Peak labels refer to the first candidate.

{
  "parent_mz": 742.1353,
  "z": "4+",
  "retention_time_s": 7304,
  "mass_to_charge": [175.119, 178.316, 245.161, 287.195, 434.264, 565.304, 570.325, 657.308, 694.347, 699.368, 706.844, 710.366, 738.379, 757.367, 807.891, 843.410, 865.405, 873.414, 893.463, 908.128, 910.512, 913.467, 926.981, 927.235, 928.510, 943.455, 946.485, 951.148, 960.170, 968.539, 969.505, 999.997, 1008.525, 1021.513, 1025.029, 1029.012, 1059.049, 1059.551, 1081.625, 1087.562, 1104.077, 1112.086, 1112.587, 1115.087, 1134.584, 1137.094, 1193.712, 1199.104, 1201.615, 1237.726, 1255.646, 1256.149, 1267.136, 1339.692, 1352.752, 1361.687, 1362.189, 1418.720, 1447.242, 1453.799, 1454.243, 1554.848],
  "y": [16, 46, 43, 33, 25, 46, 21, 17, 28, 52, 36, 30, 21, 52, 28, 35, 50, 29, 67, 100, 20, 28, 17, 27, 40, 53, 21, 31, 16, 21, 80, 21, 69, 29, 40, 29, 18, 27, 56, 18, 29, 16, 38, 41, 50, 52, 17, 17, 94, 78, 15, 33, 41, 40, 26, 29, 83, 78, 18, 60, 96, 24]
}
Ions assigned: 245.161 is c2, 287.195 is z2, 434.264 is z3, 565.304 is z4, 570.325 is c5, 657.308 is z11^2+, 694.347 is z5, 699.368 is c6, 706.844 is z12^2+, 710.366 is y5, 757.367 is z13^2+, 807.891 is z14^2+, 865.405 is z15^2+, 873.414 is y15^2+, 908.128 is z24^3+, 910.512 is c8-H, 913.467 is y24^3+, 928.510 is c17^2+, 943.455 is z16^2+, 968.539 is c9, 1008.525 is c18^2+, 1059.049 is c19^2+, 1059.551 is c19^2+ isotope, 1081.625 is c10, 1087.562 is c20^2+, 1134.584 is z20^2+, 1137.094 is c21^2+, 1199.104 is z21^2+, 1201.615 is c22^2+, 1237.726 is c11, 1255.646 is z22^2+, 1256.149 is z22^2+ isotope, 1267.136 is c23^2+, 1352.752 is c12, 1361.687 is z24^2+, 1362.189 is z24^2+ isotope, 1418.720 is c25^2+, 1453.799 is c13, 1554.848 is c14
Best candidate: VQDPLEIVGLRDTTVTTC(+57.02)TGVEMFRK - 0.99
Modified residues: carbamidomethylation on C18 | Formula: C127H213N35O42S2 | Precursor error: +2.4 ppm | Cleavages seen: 20 of 25 | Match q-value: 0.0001 | Order not fixed by the main ion series: V1-Q2, D3-P4, I7-G9

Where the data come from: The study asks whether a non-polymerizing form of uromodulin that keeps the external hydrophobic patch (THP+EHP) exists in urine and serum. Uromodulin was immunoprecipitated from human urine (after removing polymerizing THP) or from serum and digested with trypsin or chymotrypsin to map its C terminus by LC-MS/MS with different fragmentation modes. Sample details: organism: Homo sapiens; method: Orbitrap Fusion Lumos, trypsin digest, EThcD. Peptides were generated by digestion with trypsin. Method used for fragmentation: EThcD.